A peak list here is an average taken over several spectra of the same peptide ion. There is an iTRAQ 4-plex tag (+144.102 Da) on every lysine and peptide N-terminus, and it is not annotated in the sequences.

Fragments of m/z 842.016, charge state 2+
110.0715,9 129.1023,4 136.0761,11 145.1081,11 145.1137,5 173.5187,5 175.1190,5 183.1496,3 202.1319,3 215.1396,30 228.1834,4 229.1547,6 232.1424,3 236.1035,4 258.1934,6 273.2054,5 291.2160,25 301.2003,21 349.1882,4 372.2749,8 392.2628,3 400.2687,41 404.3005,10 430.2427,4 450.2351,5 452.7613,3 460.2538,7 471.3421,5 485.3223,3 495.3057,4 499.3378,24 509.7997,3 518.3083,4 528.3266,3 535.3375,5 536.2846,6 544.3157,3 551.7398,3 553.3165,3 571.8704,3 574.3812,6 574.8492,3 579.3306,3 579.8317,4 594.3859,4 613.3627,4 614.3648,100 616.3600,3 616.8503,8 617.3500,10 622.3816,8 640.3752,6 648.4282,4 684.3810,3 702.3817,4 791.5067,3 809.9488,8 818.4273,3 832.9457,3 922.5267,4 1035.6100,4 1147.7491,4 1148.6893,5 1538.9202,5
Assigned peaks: 291.22 (y1), 404.30 (y2), 535.34 (y3), 648.43 (y4), 1147.75 (y7), 574.38 (y7(2+)), 258.19 (b1), 536.28 (b3), 922.53 (b5), 1035.61 (b6), 518.31 (b6(2+)), 1148.69 (b7), 574.85 (b7(2+)), 640.38 (b8(2+)), 273.21 (y1-H2O), 452.76 (b5-H2O(2+)), 509.80 (b6-NH3(2+)), 136.08 (immonium Y), 145.11 (cleaved tag)
Assignment: IYDKNLLMIK, probability 99%
Molecular formula: C70[13C]9H135N16[15N]3O18S
Theoretical neutral mass: 1682.0166 Da
Matched intensity: 24%

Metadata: In terms of species, the sample is from Plasmodium falciparum. The data were collected using HCD fragmentation.